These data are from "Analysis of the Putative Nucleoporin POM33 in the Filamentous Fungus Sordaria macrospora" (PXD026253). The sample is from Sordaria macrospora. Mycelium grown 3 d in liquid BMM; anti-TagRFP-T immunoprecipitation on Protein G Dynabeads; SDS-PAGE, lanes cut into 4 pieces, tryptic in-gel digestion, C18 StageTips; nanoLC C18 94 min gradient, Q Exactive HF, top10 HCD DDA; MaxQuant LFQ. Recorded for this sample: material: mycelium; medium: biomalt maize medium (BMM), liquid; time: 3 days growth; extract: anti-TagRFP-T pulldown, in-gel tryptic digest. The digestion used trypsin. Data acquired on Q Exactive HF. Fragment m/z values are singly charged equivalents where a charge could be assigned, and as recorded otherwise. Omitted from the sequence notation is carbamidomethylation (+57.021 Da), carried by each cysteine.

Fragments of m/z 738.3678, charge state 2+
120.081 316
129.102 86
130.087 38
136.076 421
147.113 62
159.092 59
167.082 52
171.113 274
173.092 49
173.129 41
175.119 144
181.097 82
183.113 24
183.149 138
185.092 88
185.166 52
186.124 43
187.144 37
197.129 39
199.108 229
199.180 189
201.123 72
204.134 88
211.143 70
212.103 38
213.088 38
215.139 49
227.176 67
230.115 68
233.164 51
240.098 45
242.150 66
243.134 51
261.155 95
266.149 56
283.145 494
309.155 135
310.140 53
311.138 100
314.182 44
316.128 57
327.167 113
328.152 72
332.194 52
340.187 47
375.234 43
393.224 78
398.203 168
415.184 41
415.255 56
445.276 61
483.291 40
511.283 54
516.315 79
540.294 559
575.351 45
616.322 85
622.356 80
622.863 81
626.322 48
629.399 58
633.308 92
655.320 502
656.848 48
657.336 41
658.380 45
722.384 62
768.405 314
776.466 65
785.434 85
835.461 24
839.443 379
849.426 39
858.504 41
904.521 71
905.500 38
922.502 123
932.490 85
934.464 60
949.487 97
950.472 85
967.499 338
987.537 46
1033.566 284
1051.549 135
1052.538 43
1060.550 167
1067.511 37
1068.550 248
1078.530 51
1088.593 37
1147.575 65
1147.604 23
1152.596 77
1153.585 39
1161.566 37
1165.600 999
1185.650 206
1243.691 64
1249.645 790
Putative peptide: YFPTQALN(+0.98)FAFR
Confidence: 0.99
Modified residues: deamidation on N8; Calculated mass: 1474.7245 Da; Matched intensity: 51%; Cleavages seen: 9 of 11; Organism: Sordaria macrospora; Precursor neutral mass: 1474.721 Da; Order taken from the database: Y1-F2, A10-F11
Labelled peaks:
y1 175.119
y3 393.224
y4 540.294
y5 655.320
y6 768.405
y7 839.443
y8 967.499
y9 1068.550
y10 1165.600
b2 311.138
y8-NH3 950.472
a2 283.145
internal PT-CO 171.113
internal PT-H2O 181.097
internal PT 199.108
internal TQ-H2O 212.103
internal TQ 230.115
internal PTQ-H2O 309.155
internal PTQ 327.167
internal PTQA 398.203
immonium F 120.081
immonium Y 136.076